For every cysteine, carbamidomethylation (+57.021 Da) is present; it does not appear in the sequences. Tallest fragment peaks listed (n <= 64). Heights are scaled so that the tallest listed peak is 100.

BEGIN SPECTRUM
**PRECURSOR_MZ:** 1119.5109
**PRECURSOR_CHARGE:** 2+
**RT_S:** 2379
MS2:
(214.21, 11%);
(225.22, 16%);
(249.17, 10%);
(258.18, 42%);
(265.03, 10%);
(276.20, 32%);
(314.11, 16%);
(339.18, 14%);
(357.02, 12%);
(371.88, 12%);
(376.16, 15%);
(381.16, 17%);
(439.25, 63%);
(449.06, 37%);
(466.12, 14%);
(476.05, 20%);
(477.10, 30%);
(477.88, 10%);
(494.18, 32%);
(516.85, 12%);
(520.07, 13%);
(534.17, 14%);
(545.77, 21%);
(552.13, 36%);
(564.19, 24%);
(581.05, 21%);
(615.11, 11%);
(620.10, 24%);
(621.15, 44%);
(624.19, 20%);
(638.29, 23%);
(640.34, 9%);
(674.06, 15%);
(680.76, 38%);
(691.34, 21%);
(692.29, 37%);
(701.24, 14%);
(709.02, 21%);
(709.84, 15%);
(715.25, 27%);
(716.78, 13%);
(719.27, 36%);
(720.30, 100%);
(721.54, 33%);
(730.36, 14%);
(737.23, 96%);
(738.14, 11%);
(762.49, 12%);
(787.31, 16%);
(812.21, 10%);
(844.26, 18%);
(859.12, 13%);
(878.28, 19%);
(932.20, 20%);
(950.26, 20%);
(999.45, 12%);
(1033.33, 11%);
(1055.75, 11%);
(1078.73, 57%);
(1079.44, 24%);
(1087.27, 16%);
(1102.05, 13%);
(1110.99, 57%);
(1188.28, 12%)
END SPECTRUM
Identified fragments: 276.20 = y2, 439.25 = y3, 552.13 = y4, 715.25 = y5, 878.28 = y6, 1188.28 = y8, 357.02 = b3, 494.18 = b4, 581.05 = b5, 638.29 = b6, 737.23 = b7, 680.76 = b12++, 534.17 = y4-H2O, 339.18 = b3-H2O, 476.05 = b4-H2O, 477.10 = b4-NH3, 564.19 = b5-NH3, 620.10 = b6-H2O, 621.15 = b6-NH3, 719.27 = b7-H2O, 720.30 = b7-NH3, 1033.33 = b10-NH3, 214.21 = a2, 466.12 = a4, 738.14 = b7 M+1
Rank 1: QLDHSGVPTDYM(ox)YYLYEK
Chance of being right: 0.99
Calculated mass: 2236.9987 Da
Error: +3.8 ppm
Intensity explained: 50%
Cleavages seen: 11 of 17
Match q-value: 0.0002
Residues the ladder does not order: Q1-D3, P8-D10, Y11-M12, E17-K18

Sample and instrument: Sample: Bacillus subtilis subsp. subtilis NCIB 3610 = ATCC 6051 = DSM 10. Protease: trypsin. The method of fragmentation was HCD. MS2 resolution: low (0.5 m/z tolerance).